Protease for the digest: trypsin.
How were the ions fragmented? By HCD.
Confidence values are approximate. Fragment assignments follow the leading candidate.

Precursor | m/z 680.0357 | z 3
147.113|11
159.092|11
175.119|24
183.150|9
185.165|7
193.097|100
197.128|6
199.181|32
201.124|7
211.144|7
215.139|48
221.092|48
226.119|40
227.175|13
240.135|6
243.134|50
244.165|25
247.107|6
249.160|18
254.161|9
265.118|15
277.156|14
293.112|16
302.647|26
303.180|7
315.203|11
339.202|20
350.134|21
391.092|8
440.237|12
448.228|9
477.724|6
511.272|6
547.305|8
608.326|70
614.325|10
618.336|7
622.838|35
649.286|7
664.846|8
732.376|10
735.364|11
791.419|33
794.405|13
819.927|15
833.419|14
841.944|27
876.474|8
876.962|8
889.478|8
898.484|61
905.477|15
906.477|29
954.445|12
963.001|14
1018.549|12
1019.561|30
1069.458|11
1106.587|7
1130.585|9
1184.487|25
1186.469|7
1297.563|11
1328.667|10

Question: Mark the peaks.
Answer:
159.092  imm(W)
175.119  y1
215.139  a2
243.134  b2
448.228  y3
547.305  y4
618.336  y5
664.846  y12²⁺
732.376  y6
791.419  y14²⁺
833.419  y7
841.944  y15²⁺
889.478  y16-H2O²⁺
898.484  y16²⁺
963.001  y17²⁺
1018.549  b9-NH3
1106.587  b10
1328.667  y12

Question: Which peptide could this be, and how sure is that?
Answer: LEITPRPPMAVTNAVSWR (confident, 99%)
Further peaks fit a co-eluting peptide: IPQLGLGTFDAPK, charge 2, m/z 678.88; its peaks: y1 147.113, b2 211.144, y2 244.165, y3 315.203, b3 339.202, y7 735.364, y9 905.477